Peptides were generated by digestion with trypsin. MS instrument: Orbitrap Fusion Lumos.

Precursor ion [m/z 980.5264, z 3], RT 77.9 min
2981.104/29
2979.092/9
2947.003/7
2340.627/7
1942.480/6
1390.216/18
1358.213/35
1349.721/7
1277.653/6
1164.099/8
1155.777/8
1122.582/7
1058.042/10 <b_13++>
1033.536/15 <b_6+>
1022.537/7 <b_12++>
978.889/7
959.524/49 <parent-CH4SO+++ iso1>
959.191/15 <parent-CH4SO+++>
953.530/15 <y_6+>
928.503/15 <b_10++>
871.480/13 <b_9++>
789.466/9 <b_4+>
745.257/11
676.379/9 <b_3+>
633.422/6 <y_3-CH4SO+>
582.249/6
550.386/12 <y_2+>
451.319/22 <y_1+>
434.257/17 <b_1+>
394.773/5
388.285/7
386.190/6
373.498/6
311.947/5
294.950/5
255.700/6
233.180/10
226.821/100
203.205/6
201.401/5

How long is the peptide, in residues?
Residue count: 17.

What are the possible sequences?
[TMTpro]-EIELEDK[TMTpro]FENMGAQM[Oxidation]VK[TMTpro], probability 99%

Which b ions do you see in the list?
b1, b3, b4, b6, b9, b10, b12 and b13.

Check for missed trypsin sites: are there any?
1 left uncut: after K7.

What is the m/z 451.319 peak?
Identity of m/z 451.319: y_1+ - the last residue (K), charge 1+.

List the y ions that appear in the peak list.
y1, y2 and y6.